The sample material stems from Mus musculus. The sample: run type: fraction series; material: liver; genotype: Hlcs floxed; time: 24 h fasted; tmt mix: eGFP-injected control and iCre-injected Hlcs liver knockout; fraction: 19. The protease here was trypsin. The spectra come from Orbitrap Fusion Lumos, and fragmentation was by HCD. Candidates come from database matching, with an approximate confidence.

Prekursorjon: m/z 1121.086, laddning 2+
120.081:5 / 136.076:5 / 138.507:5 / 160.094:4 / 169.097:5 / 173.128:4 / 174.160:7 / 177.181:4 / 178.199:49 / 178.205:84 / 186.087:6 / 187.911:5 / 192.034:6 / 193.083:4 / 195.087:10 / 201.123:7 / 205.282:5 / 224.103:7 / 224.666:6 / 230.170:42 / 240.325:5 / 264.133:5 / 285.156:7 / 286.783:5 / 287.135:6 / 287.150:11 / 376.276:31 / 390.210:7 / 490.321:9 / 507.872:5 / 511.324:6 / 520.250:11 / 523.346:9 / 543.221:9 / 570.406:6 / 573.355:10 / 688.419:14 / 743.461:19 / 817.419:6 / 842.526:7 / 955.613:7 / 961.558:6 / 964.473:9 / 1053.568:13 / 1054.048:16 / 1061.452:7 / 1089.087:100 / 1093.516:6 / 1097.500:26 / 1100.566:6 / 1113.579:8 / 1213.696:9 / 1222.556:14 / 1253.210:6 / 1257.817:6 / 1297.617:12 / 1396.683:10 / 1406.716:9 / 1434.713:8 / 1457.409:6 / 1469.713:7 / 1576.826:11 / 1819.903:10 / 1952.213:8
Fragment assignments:
mz,ion
120.081,imm F
230.170,tag ion
287.150,b_2-NH3
376.276,y_1
490.321,y_2
520.250,b_4
573.355,y_3-CH4SO
743.461,y_5-CH4SO
817.419,b_7-H2O
842.526,y_6-CH4SO
955.613,y_7-CH4SO
964.473,b_8
1089.087,prec-CH4SO^2+
1093.516,b_9
1213.696,y_9-CH4SO
1222.556,b_10
1406.716,a_12
1434.713,b_12
Top candidate: FRSETITEEELVGLM[Oxidation]NK[TMT6plex] (prob. 0.99)
Precursor neutral mass: 2240.157 Da